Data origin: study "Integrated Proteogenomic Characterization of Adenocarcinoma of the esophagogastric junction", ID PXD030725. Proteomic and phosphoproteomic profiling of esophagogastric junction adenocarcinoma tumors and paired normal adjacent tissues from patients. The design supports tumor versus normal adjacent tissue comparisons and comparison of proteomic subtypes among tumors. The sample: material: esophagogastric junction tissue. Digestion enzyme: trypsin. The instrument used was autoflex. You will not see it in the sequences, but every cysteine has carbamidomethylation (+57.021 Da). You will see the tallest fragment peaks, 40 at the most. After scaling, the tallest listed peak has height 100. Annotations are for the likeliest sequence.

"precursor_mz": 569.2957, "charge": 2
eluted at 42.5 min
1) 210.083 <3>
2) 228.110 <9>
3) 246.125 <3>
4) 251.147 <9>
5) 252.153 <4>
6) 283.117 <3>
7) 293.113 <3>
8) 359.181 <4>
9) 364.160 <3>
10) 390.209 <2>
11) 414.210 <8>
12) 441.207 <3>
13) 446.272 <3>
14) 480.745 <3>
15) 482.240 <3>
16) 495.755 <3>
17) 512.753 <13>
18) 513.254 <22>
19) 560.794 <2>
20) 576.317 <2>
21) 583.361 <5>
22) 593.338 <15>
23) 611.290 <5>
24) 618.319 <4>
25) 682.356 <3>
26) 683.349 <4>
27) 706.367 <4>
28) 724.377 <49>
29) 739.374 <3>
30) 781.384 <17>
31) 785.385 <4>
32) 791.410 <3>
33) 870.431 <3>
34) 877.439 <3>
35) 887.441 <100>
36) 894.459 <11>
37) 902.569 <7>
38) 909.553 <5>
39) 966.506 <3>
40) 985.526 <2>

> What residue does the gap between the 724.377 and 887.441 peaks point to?
The gap is 163.064, which matches tyrosine (Y), residue mass 163.063.

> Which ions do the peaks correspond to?
446.272: y4, 593.338: y5, 724.377: y6, 887.441: y7, 512.753: y8++, 251.147: b2, 414.210: b3, 482.240: b8++, 576.317: y5-NH3, 706.367: y6-H2O

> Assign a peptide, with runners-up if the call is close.
LHYMFSALR (confidence 99%)

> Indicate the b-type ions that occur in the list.
b2, b3 and b8.

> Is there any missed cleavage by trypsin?
Missed cleavages: none.